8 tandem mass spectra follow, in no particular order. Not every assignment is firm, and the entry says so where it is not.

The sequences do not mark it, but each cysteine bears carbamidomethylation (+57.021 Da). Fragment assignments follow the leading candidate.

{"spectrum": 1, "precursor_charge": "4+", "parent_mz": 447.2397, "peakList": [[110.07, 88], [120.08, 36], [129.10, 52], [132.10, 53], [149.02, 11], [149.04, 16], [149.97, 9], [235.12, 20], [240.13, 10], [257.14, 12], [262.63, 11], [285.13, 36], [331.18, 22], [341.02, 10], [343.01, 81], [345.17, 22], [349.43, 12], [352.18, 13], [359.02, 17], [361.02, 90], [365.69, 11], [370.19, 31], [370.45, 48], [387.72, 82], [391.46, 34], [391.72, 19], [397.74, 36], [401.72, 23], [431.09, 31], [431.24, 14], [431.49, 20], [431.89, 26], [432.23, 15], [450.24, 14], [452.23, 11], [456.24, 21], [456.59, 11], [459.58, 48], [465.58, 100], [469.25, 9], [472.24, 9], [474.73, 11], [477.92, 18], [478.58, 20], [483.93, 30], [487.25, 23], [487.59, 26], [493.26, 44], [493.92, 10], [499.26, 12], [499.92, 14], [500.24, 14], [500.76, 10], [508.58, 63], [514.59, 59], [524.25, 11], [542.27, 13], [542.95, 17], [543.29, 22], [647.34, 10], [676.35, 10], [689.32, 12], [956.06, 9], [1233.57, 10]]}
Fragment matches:
465.58 → b11^3
110.07 → imm H
514.59 → b12^3
132.10 → y1
120.08 → imm F
285.13 → b2
431.89 → b10^3
401.72 → b6^2
345.17 → b5^2
542.27 → b4
257.14 → a2
262.63 → b4-18^2
524.25 → b4-18
647.34 → b10^2
Proposed peptide: HFKEFLEKPHTM[+15.9949]LL
Probability correct: 65%

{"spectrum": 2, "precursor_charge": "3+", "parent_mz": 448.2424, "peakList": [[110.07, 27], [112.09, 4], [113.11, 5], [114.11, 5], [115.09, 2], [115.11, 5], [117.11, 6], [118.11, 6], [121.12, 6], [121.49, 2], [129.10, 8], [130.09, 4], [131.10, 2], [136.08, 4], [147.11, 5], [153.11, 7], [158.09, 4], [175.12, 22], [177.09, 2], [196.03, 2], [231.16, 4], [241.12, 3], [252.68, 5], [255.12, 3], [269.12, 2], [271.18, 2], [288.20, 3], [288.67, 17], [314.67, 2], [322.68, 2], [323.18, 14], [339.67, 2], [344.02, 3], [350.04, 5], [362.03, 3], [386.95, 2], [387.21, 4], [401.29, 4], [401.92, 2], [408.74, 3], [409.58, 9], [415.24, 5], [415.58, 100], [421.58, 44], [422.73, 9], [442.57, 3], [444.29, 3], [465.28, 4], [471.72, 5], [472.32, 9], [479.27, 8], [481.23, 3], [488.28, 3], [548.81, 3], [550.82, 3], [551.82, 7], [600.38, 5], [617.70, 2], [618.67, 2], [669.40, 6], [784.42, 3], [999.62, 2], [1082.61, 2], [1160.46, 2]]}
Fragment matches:
175.12 → y1
472.32 → y4
600.38 → y5
471.72 → b8^2
158.09 → y1-17
401.29 → y3
112.09 → imm R-17
442.57 → prec-17^3
288.20 → y2
271.18 → y2-17
Proposed peptide: KLPEDCQALLR
Probability correct: 85%
PTMs: only the fixed ones; Monoisotopic mass: 1341.7075 Da; Cleavages seen: 5 of 10

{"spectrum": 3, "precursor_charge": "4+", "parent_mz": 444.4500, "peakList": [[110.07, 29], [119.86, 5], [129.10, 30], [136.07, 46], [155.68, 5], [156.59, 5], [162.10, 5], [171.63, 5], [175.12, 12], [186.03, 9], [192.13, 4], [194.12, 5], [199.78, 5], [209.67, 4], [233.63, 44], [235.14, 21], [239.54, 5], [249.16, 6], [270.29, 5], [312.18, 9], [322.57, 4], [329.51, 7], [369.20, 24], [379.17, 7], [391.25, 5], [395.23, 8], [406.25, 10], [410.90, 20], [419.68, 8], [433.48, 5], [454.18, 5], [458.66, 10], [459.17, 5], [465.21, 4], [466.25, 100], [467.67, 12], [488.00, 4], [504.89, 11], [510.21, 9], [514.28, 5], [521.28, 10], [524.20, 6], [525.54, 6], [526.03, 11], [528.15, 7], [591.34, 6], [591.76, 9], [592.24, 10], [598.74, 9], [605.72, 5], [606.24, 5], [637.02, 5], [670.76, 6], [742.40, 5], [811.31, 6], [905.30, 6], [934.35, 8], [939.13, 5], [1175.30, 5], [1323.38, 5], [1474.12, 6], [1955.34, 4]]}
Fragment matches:
466.25 → y4
136.07 → imm Y
233.63 → y4^2
110.07 → imm H
369.20 → y3
235.14 → a2
175.12 → y1
504.89 → y12^3
598.74 → b9^2
312.18 → y2
419.68 → y13^4
528.15 → internal HDCD
905.30 → b7
156.59 → y2^2
742.40 → y6
Proposed peptide: VYHDCDDKYIPGHR
Probability correct: 90%
PTMs: only the fixed ones; Monoisotopic mass: 1773.7893 Da; Cleavages seen: 9 of 13

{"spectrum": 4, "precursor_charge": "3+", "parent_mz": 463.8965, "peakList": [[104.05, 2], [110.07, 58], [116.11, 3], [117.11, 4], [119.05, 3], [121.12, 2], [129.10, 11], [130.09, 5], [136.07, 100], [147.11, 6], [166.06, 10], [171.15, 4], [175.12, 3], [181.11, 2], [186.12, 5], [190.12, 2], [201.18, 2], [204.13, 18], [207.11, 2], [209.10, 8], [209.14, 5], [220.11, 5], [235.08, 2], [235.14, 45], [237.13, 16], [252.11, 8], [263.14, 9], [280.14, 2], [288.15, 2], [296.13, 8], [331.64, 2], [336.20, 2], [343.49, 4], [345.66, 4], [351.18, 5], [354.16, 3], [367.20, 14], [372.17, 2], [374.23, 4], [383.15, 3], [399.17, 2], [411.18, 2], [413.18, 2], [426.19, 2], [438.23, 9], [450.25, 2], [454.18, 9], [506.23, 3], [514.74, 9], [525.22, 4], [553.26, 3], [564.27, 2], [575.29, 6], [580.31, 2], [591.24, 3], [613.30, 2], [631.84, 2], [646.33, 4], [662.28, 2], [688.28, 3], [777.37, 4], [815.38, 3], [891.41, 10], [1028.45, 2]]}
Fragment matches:
136.07 → imm Y
110.07 → imm H
235.14 → a2
204.13 → y2
237.13 → internal VH
367.20 → y3
129.10 → y1-18
891.41 → y8
263.14 → b2
514.74 → y9^2
454.18 → internal HNMA
438.23 → y4
252.11 → internal HN
209.10 → internal AH
575.29 → y5
147.11 → y1
209.14 → internal VH-28
130.09 → y1-17
351.18 → internal VHN
186.12 → y2-18
343.49 → y9^3
777.37 → y7
646.33 → y6
383.15 → internal HNM
815.38 → b7
506.23 → y9-17^2
181.11 → internal AH-28
613.30 → b5
564.27 → y10^2
288.15 → y5^2
336.20 → internal VVH
450.25 → internal VVHN
280.14 → internal AHA
104.05 → imm M
372.17 → internal HAY
411.18 → internal MAHA
Proposed peptide: YVVHNMAHAYGK
Probability correct: 99%
PTMs: none; Monoisotopic mass: 1388.6659 Da; Cleavages seen: 10 of 11

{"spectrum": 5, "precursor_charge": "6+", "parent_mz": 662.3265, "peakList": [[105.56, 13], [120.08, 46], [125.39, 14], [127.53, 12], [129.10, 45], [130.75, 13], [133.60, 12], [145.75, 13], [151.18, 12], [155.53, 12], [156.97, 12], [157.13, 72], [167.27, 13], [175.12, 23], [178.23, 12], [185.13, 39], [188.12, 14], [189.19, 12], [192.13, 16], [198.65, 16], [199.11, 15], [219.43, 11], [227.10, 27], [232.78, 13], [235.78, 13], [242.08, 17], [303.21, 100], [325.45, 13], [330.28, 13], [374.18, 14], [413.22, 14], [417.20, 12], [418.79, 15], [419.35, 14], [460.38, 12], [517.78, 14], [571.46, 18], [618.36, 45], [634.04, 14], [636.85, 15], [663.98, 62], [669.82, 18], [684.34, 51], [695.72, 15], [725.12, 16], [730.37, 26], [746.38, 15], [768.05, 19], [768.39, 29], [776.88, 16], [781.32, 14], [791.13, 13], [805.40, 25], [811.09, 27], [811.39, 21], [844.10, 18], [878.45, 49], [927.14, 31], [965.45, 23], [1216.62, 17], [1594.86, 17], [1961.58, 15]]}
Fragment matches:
303.21 → y2
157.13 → a2
684.34 → y11^2
120.08 → imm F
618.36 → y5
185.13 → b2
768.39 → y13-17^2
227.10 → internal PE
811.09 → y22^3
730.37 → y20^3
175.12 → y1
965.45 → b8
768.05 → y21^3
844.10 → y23^3
669.82 → b11^2
776.88 → y13^2
199.11 → internal PE-28
417.20 → b7-18^2
Proposed peptide: LANYM[+15.9949]NKNPEFTVEIAGHASNVGKPEYNM[+15.9949]VLSDKR
Probability correct: 90%
PTMs: oxidation on M5 and oxidation on M29; Monoisotopic mass: 3967.9197 Da; Cleavages seen: 12 of 34

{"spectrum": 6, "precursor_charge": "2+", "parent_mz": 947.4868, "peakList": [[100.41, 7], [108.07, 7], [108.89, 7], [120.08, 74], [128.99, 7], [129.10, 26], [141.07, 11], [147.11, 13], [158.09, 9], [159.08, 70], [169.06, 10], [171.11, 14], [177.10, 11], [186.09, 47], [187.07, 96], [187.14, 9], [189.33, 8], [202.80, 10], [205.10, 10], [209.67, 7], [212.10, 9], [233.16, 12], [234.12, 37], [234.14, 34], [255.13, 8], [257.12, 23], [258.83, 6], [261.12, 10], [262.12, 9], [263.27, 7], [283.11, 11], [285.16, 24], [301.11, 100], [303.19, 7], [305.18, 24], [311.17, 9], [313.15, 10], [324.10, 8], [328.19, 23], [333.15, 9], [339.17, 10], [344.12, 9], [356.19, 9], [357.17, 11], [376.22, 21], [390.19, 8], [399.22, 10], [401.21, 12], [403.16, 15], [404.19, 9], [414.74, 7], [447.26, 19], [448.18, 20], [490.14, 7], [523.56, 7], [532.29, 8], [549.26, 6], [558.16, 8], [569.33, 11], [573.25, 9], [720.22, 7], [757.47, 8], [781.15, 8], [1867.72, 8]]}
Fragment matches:
301.11 → b3
187.07 → b2
120.08 → imm F
159.08 → a2
186.09 → internal AN
234.12 → internal NF-28
234.14 → y2
129.10 → y1-18
285.16 → internal NAV
305.18 → y3
257.12 → internal ANA
328.19 → internal VLD
376.22 → y4
448.18 → b4
447.26 → y5
171.11 → internal LG
147.11 → y1
177.10 → internal GF-28
357.17 → internal DVAA
283.11 → b3-18
169.06 → b2-18
205.10 → internal GF
262.12 → internal NF
158.09 → internal AN-28
333.15 → internal ANF
356.19 → internal ANAV
404.19 → internal FANA
Proposed peptide: DANFLGFANAVLDVAAASK
Probability correct: 90%
PTMs: none; Monoisotopic mass: 1892.9632 Da; Cleavages seen: 8 of 18

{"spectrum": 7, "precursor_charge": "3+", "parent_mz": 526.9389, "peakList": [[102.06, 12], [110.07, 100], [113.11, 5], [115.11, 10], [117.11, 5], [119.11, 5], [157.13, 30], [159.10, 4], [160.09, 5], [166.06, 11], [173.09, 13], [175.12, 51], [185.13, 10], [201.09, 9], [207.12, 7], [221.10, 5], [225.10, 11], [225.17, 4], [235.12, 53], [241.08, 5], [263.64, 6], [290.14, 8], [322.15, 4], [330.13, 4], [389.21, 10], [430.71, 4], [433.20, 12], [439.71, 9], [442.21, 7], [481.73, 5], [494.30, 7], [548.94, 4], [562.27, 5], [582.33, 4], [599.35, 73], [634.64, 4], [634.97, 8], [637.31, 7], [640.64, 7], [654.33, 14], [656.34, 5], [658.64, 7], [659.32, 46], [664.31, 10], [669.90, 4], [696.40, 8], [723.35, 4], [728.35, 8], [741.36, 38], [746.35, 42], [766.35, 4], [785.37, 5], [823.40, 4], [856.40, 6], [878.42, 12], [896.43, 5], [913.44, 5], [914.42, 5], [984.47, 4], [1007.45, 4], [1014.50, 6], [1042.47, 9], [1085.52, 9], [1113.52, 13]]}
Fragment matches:
110.07 → imm H
599.35 → b5
235.12 → internal PH
175.12 → y1
659.32 → y5
746.35 → y6
433.20 → y7-18^2
225.10 → internal HS
696.40 → b6
728.35 → y6-18
442.21 → y7^2
207.12 → internal PH-28
562.27 → y4
481.73 → y8-18^2
582.33 → b5-17
Proposed peptide: RLLTDPHSPSHYR
Probability correct: 90%
PTMs: none; Monoisotopic mass: 1577.8063 Da; Cleavages seen: 6 of 12

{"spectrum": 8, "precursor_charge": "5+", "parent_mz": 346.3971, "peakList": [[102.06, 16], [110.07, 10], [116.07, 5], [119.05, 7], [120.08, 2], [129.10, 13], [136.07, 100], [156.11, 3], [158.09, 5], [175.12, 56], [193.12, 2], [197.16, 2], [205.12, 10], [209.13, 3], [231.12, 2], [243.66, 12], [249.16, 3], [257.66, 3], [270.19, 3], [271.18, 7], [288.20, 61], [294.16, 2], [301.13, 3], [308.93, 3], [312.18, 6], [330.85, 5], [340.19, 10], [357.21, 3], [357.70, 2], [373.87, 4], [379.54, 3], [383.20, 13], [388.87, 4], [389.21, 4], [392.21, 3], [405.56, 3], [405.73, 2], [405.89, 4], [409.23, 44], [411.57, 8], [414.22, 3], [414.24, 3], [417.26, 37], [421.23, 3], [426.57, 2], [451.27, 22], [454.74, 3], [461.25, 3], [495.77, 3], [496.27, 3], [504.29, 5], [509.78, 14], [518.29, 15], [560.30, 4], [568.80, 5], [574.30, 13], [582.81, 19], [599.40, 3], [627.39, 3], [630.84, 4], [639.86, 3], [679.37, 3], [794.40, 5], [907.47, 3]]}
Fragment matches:
136.07 → imm Y
288.20 → y2
175.12 → y1
451.27 → y3
582.81 → b9^2
102.06 → imm E
518.29 → b8^2
509.78 → b8-17^2
574.30 → b9-17^2
110.07 → imm H
340.19 → b3-17
271.18 → y2-17
158.09 → y1-17
389.21 → b9^3 isotope
388.87 → b9^3
630.84 → b10-17^2
357.21 → b3
270.19 → y2-18
301.13 → internal YH
426.57 → b10^3
Proposed peptide: KLDKHLYHELYLR
Probability correct: 98%
PTMs: none; Monoisotopic mass: 1726.9519 Da; Cleavages seen: 6 of 12

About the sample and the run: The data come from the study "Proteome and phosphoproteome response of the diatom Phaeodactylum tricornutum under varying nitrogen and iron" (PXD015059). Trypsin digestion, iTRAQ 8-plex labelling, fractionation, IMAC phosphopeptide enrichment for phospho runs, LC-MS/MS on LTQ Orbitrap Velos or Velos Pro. Experimental condition: organism: Phaeodactylum tricornutum; material: cells. Proteins were cut into peptides with trypsin. Analysis was carried out on LTQ Orbitrap Velos.